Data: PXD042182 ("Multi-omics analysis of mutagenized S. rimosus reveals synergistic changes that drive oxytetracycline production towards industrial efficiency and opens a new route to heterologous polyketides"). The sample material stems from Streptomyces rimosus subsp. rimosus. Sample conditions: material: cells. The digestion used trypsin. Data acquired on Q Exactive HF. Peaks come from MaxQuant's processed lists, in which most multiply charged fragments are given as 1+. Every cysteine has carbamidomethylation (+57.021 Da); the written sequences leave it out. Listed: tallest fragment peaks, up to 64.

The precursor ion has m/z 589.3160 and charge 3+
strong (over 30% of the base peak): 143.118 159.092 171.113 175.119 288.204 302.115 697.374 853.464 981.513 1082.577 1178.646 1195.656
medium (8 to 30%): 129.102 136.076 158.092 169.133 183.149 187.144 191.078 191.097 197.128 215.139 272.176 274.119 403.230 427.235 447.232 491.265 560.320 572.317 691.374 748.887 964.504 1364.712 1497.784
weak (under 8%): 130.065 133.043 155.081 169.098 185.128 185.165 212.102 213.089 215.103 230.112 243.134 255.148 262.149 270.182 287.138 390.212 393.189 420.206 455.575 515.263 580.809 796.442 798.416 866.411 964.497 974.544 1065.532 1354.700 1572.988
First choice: GIVDWLTQGVHLGQSR
Confidence in the match: firm
Modified residues: none; Monoisotopic mass: 1764.9271 Da; Precursor error: -0.5 ppm; Matched intensity: 70%; Bond coverage: 14 of 15; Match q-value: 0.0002
Annotation: 143.118 = a2, 158.092 = y1-NH3, 159.092 = imm. W, 171.113 = b2, 175.119 = y1, 187.144 = LT-CO internal, 197.128 = LT-H2O internal, 212.102 = TQ-H2O internal, 215.103 = VD internal, 215.139 = LT internal, 230.112 = TQ internal, 262.149 = y2, 270.182 = b3, 274.119 = DW-CO internal, 287.138 = TQG internal, 302.115 = DW internal, 390.212 = y3, 427.235 = y8++, 447.232 = y4, 491.265 = y9++, 560.320 = y5, 691.374 = y12++, 697.374 = y6, 748.887 = y13++, 796.442 = y7, 798.416 = y14++, 853.464 = y8, 964.497 = y9-NH3, 981.513 = y9, 1065.532 = y10-NH3, 1082.577 = y10, 1195.656 = y11, 1364.712 = y12-NH3